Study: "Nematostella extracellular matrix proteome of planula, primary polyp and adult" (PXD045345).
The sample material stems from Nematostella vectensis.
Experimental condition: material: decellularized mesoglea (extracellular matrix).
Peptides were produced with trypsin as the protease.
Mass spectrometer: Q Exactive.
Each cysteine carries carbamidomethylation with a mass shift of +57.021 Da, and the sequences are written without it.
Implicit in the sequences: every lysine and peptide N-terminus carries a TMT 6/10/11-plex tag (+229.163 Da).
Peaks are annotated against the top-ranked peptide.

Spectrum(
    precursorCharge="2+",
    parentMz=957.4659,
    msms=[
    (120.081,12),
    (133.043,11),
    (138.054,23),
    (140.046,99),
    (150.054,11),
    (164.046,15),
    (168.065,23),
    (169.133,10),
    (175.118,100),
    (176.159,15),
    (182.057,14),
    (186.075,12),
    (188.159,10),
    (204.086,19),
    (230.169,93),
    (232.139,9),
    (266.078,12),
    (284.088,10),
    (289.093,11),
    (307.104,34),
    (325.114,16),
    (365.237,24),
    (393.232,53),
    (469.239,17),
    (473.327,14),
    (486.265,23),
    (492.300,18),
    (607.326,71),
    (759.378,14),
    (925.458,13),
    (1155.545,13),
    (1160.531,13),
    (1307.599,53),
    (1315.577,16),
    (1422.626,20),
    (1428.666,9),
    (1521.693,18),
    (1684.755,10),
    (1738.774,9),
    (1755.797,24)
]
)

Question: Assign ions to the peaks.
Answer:
- 175.12: y1
- 486.27: y4
- 759.38: y6
- 1160.53: y10
- 1307.60: y11
- 1422.63: y12
- 1521.69: y13
- 393.23: b1
- 492.30: b2
- 607.33: b3
- 925.46: b6
- 1155.55: b8
- 1315.58: b9
- 1428.67: b10
- 469.24: y4-NH3
- 365.24: a1
- 120.08: immonium F
- 133.04: immonium C(cam)
- 230.17: cleaved tag

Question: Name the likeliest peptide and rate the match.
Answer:
* YVDFGNTECLPVDR (very high)

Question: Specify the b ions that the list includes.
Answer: b1, b2, b3, b6, b8, b9 and b10.

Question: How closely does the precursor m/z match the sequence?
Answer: The theoretical value, m/z 957.4669, yields a relative error of -1.0 ppm.

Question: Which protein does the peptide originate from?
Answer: Tudor domain-containing protein (NEMVEDRAFT_v1g245679, A7SJJ0), residues 1950 to 1963.

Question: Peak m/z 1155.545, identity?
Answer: Peak at m/z 1155.545, assigned b8: the first 8 residues (YVDFGNTE), charge 1+.